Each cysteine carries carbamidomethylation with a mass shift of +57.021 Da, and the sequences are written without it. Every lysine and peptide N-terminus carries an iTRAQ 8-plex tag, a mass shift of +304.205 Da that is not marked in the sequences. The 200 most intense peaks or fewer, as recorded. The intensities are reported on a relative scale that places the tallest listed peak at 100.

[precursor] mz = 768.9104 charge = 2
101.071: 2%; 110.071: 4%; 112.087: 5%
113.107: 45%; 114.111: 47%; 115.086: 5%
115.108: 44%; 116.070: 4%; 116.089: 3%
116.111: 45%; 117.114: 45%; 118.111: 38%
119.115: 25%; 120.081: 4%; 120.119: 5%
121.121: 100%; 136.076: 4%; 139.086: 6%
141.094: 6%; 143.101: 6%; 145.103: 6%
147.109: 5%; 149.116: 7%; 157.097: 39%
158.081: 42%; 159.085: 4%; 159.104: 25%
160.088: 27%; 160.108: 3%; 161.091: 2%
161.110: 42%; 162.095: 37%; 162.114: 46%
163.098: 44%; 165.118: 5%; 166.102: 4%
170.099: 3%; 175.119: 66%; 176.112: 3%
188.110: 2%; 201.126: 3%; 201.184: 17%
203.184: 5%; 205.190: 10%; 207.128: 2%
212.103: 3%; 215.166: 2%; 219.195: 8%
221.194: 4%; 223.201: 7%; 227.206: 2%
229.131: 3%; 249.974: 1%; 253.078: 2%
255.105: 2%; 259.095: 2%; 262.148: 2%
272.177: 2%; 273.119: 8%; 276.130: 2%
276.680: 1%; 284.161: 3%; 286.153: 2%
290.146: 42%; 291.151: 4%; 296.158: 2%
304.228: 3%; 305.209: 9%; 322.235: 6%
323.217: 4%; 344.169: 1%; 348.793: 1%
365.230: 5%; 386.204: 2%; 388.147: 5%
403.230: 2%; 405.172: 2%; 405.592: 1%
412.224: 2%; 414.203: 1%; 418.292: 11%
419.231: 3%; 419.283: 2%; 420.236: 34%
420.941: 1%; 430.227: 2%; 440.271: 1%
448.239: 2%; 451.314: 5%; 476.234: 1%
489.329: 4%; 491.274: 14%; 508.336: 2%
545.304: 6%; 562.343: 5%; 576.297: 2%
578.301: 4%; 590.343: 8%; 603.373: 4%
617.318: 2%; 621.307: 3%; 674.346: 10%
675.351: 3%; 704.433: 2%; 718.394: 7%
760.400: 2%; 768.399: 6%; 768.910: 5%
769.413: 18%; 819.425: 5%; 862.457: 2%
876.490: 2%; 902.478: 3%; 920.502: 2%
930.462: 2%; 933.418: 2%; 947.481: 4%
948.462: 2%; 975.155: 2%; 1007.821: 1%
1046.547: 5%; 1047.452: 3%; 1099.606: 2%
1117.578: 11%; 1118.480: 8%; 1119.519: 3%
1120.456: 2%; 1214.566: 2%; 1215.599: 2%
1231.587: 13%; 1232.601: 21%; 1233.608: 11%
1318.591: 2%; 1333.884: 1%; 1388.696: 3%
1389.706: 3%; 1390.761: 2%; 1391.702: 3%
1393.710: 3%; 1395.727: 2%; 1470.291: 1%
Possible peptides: {"DAVQTTVIDDR": "confident"}
PTMs: only the fixed ones
Formula: C57[13C]7H109N18[15N]O24
Mass error: -2.3 ppm
Explained intensity: 48%
Protein match: Uncharacterized protein (PTTT1_LOCUS38751, A0A8J9SB00)
Location: 9-19
Residues the ladder does not order: V7-I8
Marked peaks:
101.071: immonium Q
112.087: immonium R-NH3
113.107: reporter ion
114.111: reporter ion
115.108: reporter ion
116.111: reporter ion
117.114: reporter ion
118.111: reporter ion
119.115: reporter ion
120.119: reporter ion
121.121: reporter ion
175.119: y1
273.119: y2-NH3
290.146: y2
291.151: y2 iso1
388.147: y3-NH3
405.172: y3
420.236: b1
430.227: internal-VQTT
491.274: b2
562.343: a3
590.343: b3
617.318: y5
718.394: b4
760.400: p-NH3^2
768.910: p^2
819.425: y7
902.478: b6-H2O
920.502: b6
930.462: y8-NH3
947.481: y8
1046.547: y9
1117.578: y10

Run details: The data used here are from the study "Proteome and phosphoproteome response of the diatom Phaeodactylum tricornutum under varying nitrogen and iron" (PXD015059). Sample source (organism): Phaeodactylum tricornutum. The sample: material: cells. Protease used: trypsin. Instrument for these spectra: LTQ Orbitrap Velos.